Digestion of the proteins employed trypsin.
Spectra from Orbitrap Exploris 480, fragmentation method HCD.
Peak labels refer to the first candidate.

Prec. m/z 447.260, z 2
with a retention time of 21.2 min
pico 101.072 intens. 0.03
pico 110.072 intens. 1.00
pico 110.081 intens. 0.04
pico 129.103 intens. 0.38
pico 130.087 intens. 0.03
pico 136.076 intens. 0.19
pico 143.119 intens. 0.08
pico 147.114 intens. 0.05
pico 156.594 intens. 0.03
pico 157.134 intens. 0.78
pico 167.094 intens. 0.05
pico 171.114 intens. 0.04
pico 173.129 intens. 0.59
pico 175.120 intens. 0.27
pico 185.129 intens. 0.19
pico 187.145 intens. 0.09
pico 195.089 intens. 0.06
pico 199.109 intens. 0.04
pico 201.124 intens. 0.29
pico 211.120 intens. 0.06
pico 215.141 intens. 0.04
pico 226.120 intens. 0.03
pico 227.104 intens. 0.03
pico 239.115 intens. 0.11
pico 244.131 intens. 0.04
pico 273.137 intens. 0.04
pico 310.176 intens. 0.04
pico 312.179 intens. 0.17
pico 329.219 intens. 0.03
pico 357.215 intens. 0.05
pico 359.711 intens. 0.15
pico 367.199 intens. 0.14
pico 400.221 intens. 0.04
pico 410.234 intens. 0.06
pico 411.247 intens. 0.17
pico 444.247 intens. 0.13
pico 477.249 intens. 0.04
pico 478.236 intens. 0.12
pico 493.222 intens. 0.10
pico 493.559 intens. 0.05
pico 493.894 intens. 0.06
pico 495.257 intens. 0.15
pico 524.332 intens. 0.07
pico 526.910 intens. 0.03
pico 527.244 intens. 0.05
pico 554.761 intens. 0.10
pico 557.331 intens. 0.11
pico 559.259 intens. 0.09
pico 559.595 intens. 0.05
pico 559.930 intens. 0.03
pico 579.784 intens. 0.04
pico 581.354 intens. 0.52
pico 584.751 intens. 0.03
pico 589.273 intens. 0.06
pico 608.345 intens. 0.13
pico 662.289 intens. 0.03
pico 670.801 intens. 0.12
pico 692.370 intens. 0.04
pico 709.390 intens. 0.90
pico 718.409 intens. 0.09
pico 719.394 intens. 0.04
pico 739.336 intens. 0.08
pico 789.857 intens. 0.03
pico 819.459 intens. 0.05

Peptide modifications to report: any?
No.

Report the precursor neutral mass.
Subtract 1.00728 from the m/z and multiply the result by 2: 892.505 Da.

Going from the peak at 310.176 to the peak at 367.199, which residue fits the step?
The observed gap, 57.023, agrees with the residue mass of glycine (G), 57.021.

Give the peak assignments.
m/z 147.11: y1
m/z 310.18: y2
m/z 367.20: y3
m/z 495.26: y4
m/z 608.35: y5
m/z 709.39: y6
m/z 185.13: b2
m/z 129.10: y1-H2O
m/z 130.09: y1-NH3
m/z 477.25: y4-H2O
m/z 478.24: y4-NH3
m/z 692.37: y6-NH3
m/z 157.13: a2
m/z 400.22: int. TLQG
m/z 101.07: immonium Q
m/z 136.08: immonium Y

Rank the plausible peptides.
AITLQGYK (confidence 99%)

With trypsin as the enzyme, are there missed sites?
The peptide contains none.

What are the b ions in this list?
b2.

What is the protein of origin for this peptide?
NAD(P)-binding protein (GFC01_12500, A0A6N7IU69, Desulfofundulus thermobenzoicus), residues 979 to 986; number of other genes with the same peptide: 1.